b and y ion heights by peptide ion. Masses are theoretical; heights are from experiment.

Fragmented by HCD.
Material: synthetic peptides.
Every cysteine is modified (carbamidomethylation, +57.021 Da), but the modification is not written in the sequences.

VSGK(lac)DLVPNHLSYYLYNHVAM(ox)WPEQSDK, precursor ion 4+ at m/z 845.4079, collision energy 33
mz[147.113]=404 y1
mz[187.108]=406 b2
mz[262.140]=181 y2
mz[477.230]=261 y4
mz[559.272]=165 b5
mz[672.356]=265 b6
mz[703.326]=999 y6
mz[823.415]=209 b14^2+
mz[870.069]=142 y21^3+
mz[889.405]=314 y7
mz[1073.981]=242 y17^2+
mz[1107.478]=544 y9
mz[1206.546]=278 y10
mz[1304.600]=445 y21^2+

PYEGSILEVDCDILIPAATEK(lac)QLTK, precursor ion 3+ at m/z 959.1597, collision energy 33
mz[147.113]=344 y1
mz[248.160]=415 y2
mz[261.123]=147 b2
mz[361.245]=262 y3
mz[390.166]=467 b3
mz[447.187]=468 b4
mz[489.303]=552 y4
mz[689.419]=999 y5
mz[760.388]=164 b7
mz[818.462]=463 y6
mz[889.430]=164 b8

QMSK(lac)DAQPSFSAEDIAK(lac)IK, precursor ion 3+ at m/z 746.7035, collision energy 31
mz[147.113]=999 y1
mz[260.197]=255 y2
mz[347.138]=103 b3
mz[367.163]=286 b6^2+
mz[460.313]=128 y3
mz[531.350]=179 y4
mz[640.285]=162 b11^2+
mz[644.434]=280 y5
mz[662.281]=227 b5
mz[689.367]=463 y12^2+
mz[733.319]=99 b6
mz[759.461]=231 y6
mz[861.377]=140 b7
mz[888.504]=230 y7
mz[959.541]=319 y8
mz[1046.573]=434 y9
mz[1055.522]=36 y18^2+
mz[1193.641]=251 y10
mz[1280.673]=113 y11
mz[1377.726]=126 y12

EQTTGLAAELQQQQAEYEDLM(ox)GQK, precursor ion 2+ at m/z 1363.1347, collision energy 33
mz[147.113]=310 y1
mz[258.108]=663 b2
mz[332.193]=752 y3
mz[479.228]=663 y4
mz[592.312]=999 y5
mz[707.339]=938 y6
mz[772.384]=619 b8
mz[836.382]=510 y7
mz[999.445]=814 y8
mz[1128.488]=362 y9
mz[1199.525]=674 y10

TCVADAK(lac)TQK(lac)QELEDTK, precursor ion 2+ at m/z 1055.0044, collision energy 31
mz[147.113]=152 y1
mz[248.160]=300 y2
mz[363.187]=473 y3
mz[492.230]=364 y4
mz[605.314]=238 y5
mz[618.255]=18 b6
mz[734.357]=281 y6
mz[862.415]=289 y7
mz[874.931]=16 y14^2+
mz[919.419]=289 b8
mz[924.465]=75 y15^2+
mz[1047.478]=19 b9
mz[1062.531]=376 y8
mz[1190.590]=227 y9
mz[1247.594]=227 b10
mz[1291.638]=999 y10
mz[1491.754]=431 y11
mz[1504.695]=8 b12
mz[1562.791]=147 y12
mz[1677.818]=235 y13
mz[1748.855]=257 y14
mz[1847.923]=51 y15